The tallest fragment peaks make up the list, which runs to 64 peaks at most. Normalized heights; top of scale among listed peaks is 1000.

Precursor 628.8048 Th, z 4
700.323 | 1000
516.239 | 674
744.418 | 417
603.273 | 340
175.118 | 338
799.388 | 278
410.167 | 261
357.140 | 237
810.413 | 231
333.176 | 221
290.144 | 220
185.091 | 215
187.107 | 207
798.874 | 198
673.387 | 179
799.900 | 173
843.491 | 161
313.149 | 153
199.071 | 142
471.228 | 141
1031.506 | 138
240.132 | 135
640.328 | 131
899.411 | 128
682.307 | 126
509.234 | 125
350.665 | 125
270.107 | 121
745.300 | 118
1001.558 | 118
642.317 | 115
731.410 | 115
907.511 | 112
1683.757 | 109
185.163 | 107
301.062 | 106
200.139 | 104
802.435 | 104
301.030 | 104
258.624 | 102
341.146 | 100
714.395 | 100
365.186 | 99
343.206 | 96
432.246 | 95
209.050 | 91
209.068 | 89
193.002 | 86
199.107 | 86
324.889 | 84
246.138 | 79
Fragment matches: 175.118: y1, 290.144: y2, 516.239: y4, 258.624: y4²⁺, 603.273: y5, 700.323: y6, 350.665: y6²⁺, 682.307: y6-H2O, 199.071: b2-H2O, 270.107: b3-H2O, 341.146: b4-H2O, 640.328: b7-H2O, 799.388: b16-NH3²⁺, 185.091: internal PS, 187.107: internal SV, 199.107: internal PT, 357.140: internal PSGD
Best match: ESAASVIVLHNHPSGDPTPSPEDR (confidence 0.60)
Observed mass: 2511.190 Da

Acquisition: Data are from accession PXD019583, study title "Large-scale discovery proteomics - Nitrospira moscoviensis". The sample derives from Nitrospira moscoviensis. Digest: trypsin. Data acquired on Q Exactive.